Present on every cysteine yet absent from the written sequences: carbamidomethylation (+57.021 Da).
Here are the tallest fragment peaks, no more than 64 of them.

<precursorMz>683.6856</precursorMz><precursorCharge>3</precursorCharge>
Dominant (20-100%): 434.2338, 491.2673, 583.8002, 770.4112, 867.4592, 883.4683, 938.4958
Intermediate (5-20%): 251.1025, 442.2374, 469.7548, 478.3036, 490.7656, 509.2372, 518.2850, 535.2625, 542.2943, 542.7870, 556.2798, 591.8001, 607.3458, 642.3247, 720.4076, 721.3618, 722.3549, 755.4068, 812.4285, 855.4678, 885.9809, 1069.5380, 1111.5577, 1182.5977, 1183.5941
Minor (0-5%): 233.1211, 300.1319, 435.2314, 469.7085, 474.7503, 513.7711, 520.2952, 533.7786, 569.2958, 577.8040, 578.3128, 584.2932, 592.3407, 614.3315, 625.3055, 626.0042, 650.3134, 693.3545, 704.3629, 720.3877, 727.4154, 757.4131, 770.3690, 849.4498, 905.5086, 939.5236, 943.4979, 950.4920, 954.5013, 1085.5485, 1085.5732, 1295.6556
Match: YDLLHIGAPMAPYEFLAK (prob. 99%)
Mods: none
Calculated monoisotopic mass: 2048.0441 Da
Precursor mass error: -4.5 ppm
Explained intensity: 76%
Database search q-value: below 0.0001
Neutral mass: 2048.035 Da
Order not fixed by the main ion series: L3-H5, F15-K18
Explained peaks: 867.4592 [y7]; 883.4683 [b8]; 434.2338 [y7^2]; 583.8002 [y10^2]; 938.4958 [y8]; 770.4112 [y6]; 1111.5577 [b10]; 469.7548 [y8^2]; 642.3247 [b5]; 1183.5941 [b11+i]; 607.3458 [y5]; 591.8001 [b11^2]; 490.7656 [b9^2]; 755.4068 [b6]; 1182.5977 [b11]; 556.2798 [b10^2]; 812.4285 [b7]; 1069.5380 [y9]; 478.3036 [y4]; 442.2374 [b8^2]; 855.4678 [a8]; 251.1025 [a2]; 885.9809 [y16^2]; 614.3315 [a5]; 943.4979 [y17^2]; 704.3629 [y13^2]; 727.4154 [a6]; 650.3134 [internal PYEFL]; 849.4498 [y7-H2O]

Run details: Sample organism: Adineta vaga. Digested with trypsin. Tandem mass spectra were obtained on timsTOF Pro.